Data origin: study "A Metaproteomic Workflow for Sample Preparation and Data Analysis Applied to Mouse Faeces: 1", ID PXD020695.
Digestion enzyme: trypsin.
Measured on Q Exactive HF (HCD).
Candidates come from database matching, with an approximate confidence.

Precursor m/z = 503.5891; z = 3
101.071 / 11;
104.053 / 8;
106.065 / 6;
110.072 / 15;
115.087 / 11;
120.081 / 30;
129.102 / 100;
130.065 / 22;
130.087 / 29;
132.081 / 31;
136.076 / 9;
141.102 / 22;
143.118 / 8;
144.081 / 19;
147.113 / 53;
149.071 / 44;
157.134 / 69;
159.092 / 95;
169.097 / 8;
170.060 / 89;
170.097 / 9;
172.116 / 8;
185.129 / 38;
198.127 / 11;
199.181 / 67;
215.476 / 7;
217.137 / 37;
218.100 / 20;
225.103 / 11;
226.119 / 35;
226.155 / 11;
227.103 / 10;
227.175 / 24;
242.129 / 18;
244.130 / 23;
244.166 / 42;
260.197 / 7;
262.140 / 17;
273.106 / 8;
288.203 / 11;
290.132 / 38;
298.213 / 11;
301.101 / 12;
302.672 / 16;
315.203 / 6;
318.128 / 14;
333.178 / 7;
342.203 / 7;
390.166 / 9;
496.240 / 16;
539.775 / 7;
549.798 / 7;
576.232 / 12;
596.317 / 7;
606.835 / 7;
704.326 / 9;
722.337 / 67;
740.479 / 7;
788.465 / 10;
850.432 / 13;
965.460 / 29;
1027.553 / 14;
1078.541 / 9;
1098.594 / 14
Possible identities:
1. WMLIDKPEYADK, probability 0.99
Molecular formula: C70H105N15O20S
Monoisotopic mass: 1507.7381 Da
Explained intensity: 40%
Bond coverage: 9 of 11
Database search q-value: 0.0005
Ions assigned: 104.05: imm(M) | 129.10: y1-H2O | 130.09: y1-NH3 | 136.08: imm(Y) | 147.11: y1 | 159.09: imm(W) | 244.13: y2-H2O | 262.14: y2 | 290.13: a2 | 318.13: b2 | 333.18: y3 | 342.20: int. LID | 390.17: int. PEY | 496.24: y4 | 539.78: y9(2+) | 576.23: int. PEYAD | 596.32: y10(2+) | 704.33: y6-H2O | 722.34: y6 | 850.43: y7 | 965.46: y8 | 1078.54: y9